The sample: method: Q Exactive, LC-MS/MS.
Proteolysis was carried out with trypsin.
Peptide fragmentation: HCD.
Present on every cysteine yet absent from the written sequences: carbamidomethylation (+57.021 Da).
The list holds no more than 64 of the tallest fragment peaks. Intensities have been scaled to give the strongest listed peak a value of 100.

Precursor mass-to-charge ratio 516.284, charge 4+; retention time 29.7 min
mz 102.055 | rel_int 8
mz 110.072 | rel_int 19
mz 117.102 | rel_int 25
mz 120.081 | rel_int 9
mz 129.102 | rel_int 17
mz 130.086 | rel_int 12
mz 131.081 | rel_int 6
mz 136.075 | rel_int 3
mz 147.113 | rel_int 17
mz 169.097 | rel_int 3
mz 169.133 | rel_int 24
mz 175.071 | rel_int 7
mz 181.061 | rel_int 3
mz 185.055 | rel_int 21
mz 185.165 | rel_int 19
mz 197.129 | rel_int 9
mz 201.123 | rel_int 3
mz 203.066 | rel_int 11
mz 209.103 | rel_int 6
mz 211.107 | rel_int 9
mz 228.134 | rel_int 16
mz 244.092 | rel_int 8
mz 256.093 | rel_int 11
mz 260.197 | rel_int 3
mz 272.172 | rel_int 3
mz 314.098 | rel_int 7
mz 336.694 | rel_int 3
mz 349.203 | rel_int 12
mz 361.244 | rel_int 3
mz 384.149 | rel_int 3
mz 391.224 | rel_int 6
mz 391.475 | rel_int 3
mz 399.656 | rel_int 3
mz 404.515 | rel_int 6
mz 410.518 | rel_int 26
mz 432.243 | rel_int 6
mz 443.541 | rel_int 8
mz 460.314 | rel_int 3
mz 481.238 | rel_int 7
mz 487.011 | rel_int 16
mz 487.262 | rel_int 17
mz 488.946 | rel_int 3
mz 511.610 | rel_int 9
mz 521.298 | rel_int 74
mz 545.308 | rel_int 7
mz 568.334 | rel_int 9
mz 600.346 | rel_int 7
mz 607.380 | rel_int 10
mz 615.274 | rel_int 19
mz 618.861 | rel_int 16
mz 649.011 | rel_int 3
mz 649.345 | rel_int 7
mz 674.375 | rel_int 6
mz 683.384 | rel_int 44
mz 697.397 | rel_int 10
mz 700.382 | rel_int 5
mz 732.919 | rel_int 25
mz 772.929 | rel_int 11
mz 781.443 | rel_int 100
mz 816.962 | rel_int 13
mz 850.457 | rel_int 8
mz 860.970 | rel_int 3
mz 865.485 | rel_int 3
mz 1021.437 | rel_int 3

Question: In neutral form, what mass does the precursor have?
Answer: Applying (m/z − 1.00728) × 4 yields 2061.107 Da.

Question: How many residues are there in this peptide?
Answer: 19 residues long.

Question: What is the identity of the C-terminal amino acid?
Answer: Arginine, written R.

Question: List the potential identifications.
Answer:
1. VQDSAPVETPRGKPPLNTR 98%

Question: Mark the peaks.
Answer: Imm-E 102.055, internal AP 169.097, internal PV-CO 169.133, internal DS-CO 175.071, internal DS-H2O 185.055, internal PV 197.129, internal DS 203.066, b2-NH3 211.107, b2 228.134, internal QD 244.092, y6 2+ 349.203, y13 3+ 488.946, y14 3+ 521.298, y10 2+ 568.334, y5 600.346, y11 2+ 618.861, y12-H2O 2+ 674.375, y12 2+ 683.384, y6 697.397, y13 2+ 732.919, y14-NH3 2+ 772.929, y14 2+ 781.443, y15 2+ 816.962, y8-NH3 865.485